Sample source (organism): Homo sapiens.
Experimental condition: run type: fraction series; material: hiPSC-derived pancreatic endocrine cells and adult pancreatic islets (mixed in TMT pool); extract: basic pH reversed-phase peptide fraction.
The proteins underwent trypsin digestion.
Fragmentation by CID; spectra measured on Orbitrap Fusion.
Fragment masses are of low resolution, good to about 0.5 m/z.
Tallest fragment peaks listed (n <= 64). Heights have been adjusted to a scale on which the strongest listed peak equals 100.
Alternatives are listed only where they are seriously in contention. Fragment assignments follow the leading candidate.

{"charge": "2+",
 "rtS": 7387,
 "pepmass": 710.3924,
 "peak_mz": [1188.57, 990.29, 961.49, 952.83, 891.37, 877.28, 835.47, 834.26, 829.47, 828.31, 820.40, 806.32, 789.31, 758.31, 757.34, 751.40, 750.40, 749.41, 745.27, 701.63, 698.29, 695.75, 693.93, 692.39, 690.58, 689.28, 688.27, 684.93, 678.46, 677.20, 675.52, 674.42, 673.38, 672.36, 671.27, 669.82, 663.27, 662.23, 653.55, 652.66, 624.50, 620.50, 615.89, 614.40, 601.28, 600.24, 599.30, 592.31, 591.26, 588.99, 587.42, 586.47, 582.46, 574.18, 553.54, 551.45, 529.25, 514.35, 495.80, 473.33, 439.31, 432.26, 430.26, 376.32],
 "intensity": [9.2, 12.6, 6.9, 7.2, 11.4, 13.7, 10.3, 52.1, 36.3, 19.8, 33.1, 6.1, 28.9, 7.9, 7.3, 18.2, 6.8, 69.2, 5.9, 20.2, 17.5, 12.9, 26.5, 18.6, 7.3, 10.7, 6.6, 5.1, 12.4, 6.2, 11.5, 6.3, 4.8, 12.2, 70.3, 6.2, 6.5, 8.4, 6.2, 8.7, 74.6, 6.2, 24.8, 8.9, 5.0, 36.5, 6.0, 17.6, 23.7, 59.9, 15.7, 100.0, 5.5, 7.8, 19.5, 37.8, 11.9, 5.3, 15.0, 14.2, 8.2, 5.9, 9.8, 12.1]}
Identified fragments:
586.47	y(3)+
671.27	b(6)+
749.41	y(4)+
834.26	b(7)+
551.45	y(8)++
600.24	b(5)+
820.40	y(5)+
615.89	y(9)++
701.63	prec-H2O++
587.42	y(3)+ isotope
672.36	b(6)+ isotope
376.32	y(1)+
529.25	b(4)+
891.37	y(6)+
750.40	y(4)+ isotope
806.32	a(7)+
601.28	b(5)+ isotope
Peptide call: (ac)-M(ox)EPLAAYPLK(tmt)
Assignment confidence: 0.99
Could also be: none close
Modified residues: acetylation on the N-terminus, oxidation on M1 and a TMT 6/10/11-plex tag on K10
Formula: C63[13C]4H107N12[15N]O18S
Measured neutral mass: 1418.770 Da
Stretches of unproven order: P3-L4, P8-L9